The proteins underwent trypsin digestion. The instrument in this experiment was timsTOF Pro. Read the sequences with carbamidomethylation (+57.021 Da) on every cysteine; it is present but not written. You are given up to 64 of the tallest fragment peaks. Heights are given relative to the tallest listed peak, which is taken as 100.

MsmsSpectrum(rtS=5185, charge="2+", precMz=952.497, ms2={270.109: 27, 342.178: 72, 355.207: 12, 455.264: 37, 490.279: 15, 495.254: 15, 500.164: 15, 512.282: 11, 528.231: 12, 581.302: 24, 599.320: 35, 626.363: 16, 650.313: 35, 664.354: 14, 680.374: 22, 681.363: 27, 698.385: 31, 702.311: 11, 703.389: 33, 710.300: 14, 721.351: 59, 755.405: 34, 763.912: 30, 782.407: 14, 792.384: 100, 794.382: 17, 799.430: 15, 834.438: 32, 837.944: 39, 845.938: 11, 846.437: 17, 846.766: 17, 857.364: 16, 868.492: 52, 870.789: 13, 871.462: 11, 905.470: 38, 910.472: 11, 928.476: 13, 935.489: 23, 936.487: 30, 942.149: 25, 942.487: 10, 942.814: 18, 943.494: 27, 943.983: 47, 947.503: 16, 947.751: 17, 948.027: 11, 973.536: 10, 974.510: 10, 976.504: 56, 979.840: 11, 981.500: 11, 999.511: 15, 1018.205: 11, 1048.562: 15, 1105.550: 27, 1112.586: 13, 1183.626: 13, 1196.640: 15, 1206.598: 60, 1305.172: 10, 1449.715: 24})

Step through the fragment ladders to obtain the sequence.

Converting the precursor at m/z 952.497 (2+) to neutral mass gives 1902.979 Da.

y ladder, read from the C-terminal end, beginning with water plus a proton (19.018):
y(n) 490.279: +471.261 = an unread stretch
y(n) 650.313: +160.034 = C(+57.02)
y(n) 721.351: +71.038 = A
y(n) 792.384: +71.033 = A
y(n) 905.470: +113.086 = L/I
y(n) 976.504: +71.034 = A
y(n) 1105.550: +129.046 = E
y(n) 1206.598: +101.048 = T
y(n) 1449.715: +243.117 = a gap that could be D + K, or G + W, or R + S
Last y -> MH+ (whole peptide): 454.27 = an unread stretch

b series, N-terminal residue first, counted from a proton (1.007):
b(n) 342.178: +341.171 = an unread stretch
b(n) 455.264: +113.086 = L/I
b(n) 512.282: +57.018 = G
b(n) 599.320: +87.038 = S
b(n) 698.385: +99.065 = V
b(n) 799.430: +101.045 = T
b(n) 928.476: +129.046 = E
b(n) 999.511: +71.035 = A
b(n) 1112.586: +113.075 = L/I
b(n) 1183.626: +71.040 = A

What the steps support is [gap 341.171]LGSVTEALAAC[gap 471.261]; they leave the rest open. L = Leu or Ile.

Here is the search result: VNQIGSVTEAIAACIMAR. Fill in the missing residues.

341.171 Da is VNQ, whose residues add up to 341.170.
471.261 Da is IMAR, whose residues add up to 471.263.
Peptide mass: 1902.966 Da (calculated).

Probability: 99%
Explained peaks:
b3 342.178
b4 455.264
y4 490.279
b5-NH3 495.254
b5 512.282
b6-H2O 581.302
b6 599.320
y5 650.313
b7-H2O 680.374
b7-NH3 681.363
b7 698.385
y6 721.351
b8-NH3 782.407
y7 792.384
b8 799.430
y16++ 845.938
y16++ isotope 846.437
y8 905.470
b9-H2O 910.472
b9 928.476
precursor-H2O++ 943.494
precursor-NH3++ 943.983
y9 976.504
b10-H2O 981.500
b10 999.511
y10 1105.550
b11 1112.586
b12 1183.626
y11 1206.598
y14 1449.715